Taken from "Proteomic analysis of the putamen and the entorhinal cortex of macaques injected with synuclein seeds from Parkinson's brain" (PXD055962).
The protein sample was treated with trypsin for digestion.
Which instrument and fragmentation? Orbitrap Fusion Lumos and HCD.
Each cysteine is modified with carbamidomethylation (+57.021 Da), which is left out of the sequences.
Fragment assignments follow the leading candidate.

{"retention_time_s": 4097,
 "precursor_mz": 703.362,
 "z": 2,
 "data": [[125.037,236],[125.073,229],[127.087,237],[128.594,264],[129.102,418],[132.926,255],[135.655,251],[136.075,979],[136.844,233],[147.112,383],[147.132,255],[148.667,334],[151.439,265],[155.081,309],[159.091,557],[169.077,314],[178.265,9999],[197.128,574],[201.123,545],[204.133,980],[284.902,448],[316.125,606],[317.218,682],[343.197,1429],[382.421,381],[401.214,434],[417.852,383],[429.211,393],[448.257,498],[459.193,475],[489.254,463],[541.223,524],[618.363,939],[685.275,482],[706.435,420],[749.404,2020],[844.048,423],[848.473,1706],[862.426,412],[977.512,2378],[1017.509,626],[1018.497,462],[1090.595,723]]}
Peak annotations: y1-H2O 129.102, y1 147.112, y2 204.133, b4 316.125, y3 317.218, a5 401.214, b5 429.211, y4 448.257, y9 2+ 489.254, b6-NH3 541.223, y6 618.363, y7 749.404, y8 848.473, y9 977.512, y10 1090.595
Top hit: SGGNLEVMGLMLGK
Posterior probability: 0.99
Mods: none
Calculated monoisotopic mass: 1404.7105 Da
Intensity explained: 38%
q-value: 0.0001
From protein: COP9 signalosome complex subunit 5 (COPS5, A0A096NCR0)
Residues: 71-84
Measured neutral mass: 1404.709 Da